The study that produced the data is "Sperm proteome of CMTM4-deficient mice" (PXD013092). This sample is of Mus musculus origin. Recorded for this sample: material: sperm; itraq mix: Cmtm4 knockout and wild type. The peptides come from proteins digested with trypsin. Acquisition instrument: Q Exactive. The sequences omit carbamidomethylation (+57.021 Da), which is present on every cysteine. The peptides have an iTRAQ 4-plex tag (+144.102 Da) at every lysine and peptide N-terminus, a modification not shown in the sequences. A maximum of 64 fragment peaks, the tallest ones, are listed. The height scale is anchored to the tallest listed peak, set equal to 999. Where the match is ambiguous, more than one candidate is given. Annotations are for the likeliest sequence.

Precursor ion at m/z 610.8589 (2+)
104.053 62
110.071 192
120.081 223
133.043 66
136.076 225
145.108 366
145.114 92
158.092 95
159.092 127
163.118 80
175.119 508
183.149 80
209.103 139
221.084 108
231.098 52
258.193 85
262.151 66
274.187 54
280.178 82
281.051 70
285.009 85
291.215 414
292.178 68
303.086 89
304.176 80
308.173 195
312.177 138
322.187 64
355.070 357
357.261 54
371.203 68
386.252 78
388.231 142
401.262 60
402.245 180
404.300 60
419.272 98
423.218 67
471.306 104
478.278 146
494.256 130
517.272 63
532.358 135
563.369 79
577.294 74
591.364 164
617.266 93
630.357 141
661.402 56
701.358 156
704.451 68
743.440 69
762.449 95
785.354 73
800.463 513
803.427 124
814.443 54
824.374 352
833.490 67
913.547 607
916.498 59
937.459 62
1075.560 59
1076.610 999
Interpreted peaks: 175.119 y1 +R; 274.187 y2 +V; 388.231 y3 +N; 517.272 y4 +E; 630.357 y5 +L; 743.440 y6 +L; 800.463 y7 +G; 913.547 y8 +L; 308.173 b1 +Y; 478.278 b3 +LG; 591.364 b4 +L; 704.451 b5 +L; 833.490 b6 +E; 158.092 y1-17; 371.203 y3-17; 280.178 a1; 563.369 a4; 136.076 Imm-Y; 145.108 intact tag
Proposed peptide: YLGLLENVR
Estimated probability: 0.99
Mods: only the fixed ones | Precursor mass error: -1.2 ppm | Explained intensity: 38% | Backbone bonds with an ion: 8 of 8 | Order taken from the database: none